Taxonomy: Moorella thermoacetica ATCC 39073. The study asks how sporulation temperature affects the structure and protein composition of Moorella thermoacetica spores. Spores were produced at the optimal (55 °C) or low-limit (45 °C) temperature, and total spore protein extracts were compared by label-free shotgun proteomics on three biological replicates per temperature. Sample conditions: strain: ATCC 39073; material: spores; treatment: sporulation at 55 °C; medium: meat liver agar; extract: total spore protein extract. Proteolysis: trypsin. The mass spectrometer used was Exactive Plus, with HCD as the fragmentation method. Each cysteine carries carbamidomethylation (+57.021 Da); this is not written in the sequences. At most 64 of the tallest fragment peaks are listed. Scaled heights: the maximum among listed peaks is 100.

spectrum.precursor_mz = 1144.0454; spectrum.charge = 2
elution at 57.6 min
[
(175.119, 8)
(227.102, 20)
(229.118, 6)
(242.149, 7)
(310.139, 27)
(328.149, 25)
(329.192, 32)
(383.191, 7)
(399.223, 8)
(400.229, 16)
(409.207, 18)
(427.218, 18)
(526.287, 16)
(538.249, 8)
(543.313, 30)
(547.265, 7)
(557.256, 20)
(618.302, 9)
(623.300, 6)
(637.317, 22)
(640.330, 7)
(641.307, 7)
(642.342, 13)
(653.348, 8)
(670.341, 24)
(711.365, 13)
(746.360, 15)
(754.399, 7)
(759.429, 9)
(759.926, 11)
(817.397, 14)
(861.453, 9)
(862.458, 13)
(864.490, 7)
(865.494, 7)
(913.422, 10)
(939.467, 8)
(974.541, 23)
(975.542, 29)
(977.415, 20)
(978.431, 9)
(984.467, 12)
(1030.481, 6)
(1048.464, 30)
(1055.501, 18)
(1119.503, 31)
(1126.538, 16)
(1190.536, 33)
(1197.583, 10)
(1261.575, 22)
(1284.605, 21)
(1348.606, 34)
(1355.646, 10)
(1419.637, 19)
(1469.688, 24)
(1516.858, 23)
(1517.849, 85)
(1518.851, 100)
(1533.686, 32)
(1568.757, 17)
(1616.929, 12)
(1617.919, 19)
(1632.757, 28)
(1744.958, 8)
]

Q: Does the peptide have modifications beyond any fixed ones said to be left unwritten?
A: Yes, as follows: oxidation on M20.

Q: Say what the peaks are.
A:
175.119  y1+ +R
329.192  y3+ +PG
400.229  y4+ +A
547.265  y5+ +M(+15.99)
618.302  y6+ +A
746.360  y8+ +GA
817.397  y9+ +A
1048.464  y11+ +AC
1119.503  y12+ +A
1190.536  y13+ +A
1261.575  y14+ +A
1348.606  y15+ +S
1419.637  y16+ +A
1533.686  y17+ +N
1632.757  y18+ +V
229.118  b2+ +DI
754.399  b7+
939.467  b9+ +NA
984.467  y11-CH4SO+
1055.501  y12-CH4SO+
1126.538  y13-CH4SO+
1197.583  y14-CH4SO+
1284.605  y15-CH4SO+
1355.646  y16-CH4SO+
1469.688  y17-CH4SO+
1568.757  y18-CH4SO+
538.249  b5-H2O+
637.317  b6-H2O+
310.139  internal PET-H2O
328.149  internal PET
427.218  internal PETV
526.287  internal PETVV
640.330  internal PETVVN

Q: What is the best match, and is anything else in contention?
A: DIPETVVNASAAAACAGAAM(+15.99)APGR
Reliability: secure

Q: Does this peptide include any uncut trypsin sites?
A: No, none.

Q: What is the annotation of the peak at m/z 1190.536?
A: The identity of the m/z 1190.536 peak is y13+: the last 13 residues (AAACAGAAMAPGR), charge 1+.